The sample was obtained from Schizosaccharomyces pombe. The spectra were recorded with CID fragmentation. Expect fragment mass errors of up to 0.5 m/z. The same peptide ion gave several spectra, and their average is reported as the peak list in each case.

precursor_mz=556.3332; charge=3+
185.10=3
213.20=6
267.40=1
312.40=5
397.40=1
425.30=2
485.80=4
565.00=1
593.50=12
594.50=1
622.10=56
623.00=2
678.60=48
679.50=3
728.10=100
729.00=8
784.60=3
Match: VLVIGGGDGGVLREVVK
Probability correct: 0.90
Mods: none
Explained intensity: 93%
Cleavages seen: 5 of 16
Explained peaks:
593.50 → y12++
622.10 → y13++
678.60 → y14++
728.10 → y15++
485.80 → y15+++
784.60 → y16++
213.20 → b2
312.40 → b3
425.30 → b4
185.10 → a2